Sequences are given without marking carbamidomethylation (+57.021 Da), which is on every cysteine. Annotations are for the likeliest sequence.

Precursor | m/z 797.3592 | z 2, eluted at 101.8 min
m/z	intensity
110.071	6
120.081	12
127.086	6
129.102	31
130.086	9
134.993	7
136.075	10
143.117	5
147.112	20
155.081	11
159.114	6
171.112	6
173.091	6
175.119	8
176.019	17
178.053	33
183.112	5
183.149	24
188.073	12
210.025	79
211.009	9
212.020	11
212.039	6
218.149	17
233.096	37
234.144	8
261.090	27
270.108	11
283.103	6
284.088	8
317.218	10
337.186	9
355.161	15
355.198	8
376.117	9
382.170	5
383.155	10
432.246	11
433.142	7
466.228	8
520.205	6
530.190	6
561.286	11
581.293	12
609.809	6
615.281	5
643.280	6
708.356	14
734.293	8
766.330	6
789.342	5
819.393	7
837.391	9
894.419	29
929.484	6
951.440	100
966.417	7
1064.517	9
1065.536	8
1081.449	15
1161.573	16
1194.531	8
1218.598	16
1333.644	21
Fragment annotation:
| m/z | ion |
|---|---|
| 951.440 | y9 |
| 233.096 | a2 |
| 129.102 | y1-H2O |
| 894.419 | y8 |
| 261.090 | b2 |
| 147.112 | y1 |
| 218.149 | y2 |
| 1218.598 | y12 |
| 1161.573 | y11 |
| 708.356 | y6 |
| 581.293 | y11(2+) |
| 120.081 | imm F |
| 432.246 | y4 |
| 155.081 | internal GP |
| 561.286 | y5 |
| 270.108 | internal DGP |
| 317.218 | y3 |
| 376.117 | b3 |
| 837.391 | y7 |
| 1064.517 | y10 |
| 130.086 | y1-NH3 |
| 819.393 | y7-H2O |
| 433.142 | b4 |
| 127.086 | internal GP-CO |
| 171.112 | internal IG |
| 643.280 | b6 |
| 530.190 | b5 |
| 609.809 | y12(2+) |
| 143.117 | internal IG-CO |
| 615.281 | a6 |
Sequence: MEDGPIGGEFEDVAK
Posterior probability: 99%
Other candidates: none found
Explained intensity: 54%
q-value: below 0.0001
Precursor neutral mass: 1592.704 Da
Order not fixed by the main ion series: M1-E2

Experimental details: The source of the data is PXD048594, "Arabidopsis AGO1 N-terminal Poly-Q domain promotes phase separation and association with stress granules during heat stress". The sample analysed here came from Arabidopsis thaliana. Conditions of this sample: material: seedlings, GFP immunoprecipitate. Digestion of the proteins employed trypsin. The experiment used Q Exactive Plus as its mass spectrometer.